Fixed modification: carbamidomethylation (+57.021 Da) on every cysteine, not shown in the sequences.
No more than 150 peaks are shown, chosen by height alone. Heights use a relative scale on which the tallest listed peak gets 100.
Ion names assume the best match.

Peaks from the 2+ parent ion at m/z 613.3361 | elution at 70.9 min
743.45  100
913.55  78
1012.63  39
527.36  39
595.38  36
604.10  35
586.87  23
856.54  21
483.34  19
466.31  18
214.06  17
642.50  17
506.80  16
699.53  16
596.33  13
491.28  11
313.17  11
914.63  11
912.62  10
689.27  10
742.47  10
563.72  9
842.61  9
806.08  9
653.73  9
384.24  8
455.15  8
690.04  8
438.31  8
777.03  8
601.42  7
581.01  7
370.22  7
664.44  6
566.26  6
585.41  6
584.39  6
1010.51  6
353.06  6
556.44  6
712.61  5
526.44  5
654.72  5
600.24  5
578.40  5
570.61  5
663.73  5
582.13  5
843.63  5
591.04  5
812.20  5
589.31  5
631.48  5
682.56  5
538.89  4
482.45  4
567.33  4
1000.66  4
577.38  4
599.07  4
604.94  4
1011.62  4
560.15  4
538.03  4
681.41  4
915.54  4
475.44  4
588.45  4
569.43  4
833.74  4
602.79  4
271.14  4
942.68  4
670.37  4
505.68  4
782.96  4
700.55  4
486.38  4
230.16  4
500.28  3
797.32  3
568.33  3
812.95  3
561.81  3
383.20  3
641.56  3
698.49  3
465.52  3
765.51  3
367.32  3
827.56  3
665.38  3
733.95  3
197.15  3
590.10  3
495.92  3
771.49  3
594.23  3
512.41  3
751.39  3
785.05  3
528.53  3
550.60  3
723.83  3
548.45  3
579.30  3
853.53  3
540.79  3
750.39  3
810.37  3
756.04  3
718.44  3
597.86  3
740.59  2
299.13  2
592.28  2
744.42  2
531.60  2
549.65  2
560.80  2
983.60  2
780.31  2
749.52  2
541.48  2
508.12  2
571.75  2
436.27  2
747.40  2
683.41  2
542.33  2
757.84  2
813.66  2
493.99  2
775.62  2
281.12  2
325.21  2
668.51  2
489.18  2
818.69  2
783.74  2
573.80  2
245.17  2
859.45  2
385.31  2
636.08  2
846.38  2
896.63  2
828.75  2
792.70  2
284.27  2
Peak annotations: 527.36 = y5; 642.50 = y6; 743.45 = y7; 856.54 = y8; 913.55 = y9; 1012.63 = y10; 506.80 = y10^2; 214.06 = b2; 313.17 = b3; 370.22 = b4; 483.34 = b5; 584.39 = b6; 699.53 = b7; 853.53 = b9; 1000.66 = b10; 197.15 = b2-NH3; 466.31 = b5-NH3; 681.41 = b7-H2O; 983.60 = b10-NH3; 604.10 = precursor-H2O^2; 528.53 = y5 isotope; 700.55 = b7 isotope; 744.42 = y7 isotope; 914.63 = y9 isotope
Proposed sequence: VNVGITDPGFAK[+8.0142] (confidence 99%)
Modified residues: a heavy SILAC label on K12
Formula: C49[13C]6H88N12[15N]2O17
Calculated monoisotopic mass: 1224.6594 Da
Precursor error: -1.4 ppm
From protein: Ribosomal protein L7Ae (rpl7AE, A0A0H3KCF6)
Location: 82-93
Protein's organism: Staphylococcus aureus
Residues whose order the peaks leave open: V1-N2, P8-G9, A11-K12

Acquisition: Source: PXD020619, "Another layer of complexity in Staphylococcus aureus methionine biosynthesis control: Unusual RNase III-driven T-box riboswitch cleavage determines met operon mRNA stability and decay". This one is from Staphylococcus aureus subsp. aureus str. Newman. The digesting enzyme was trypsin. Fragmentation mode: CID. MS2 resolution: low (0.5 m/z tolerance).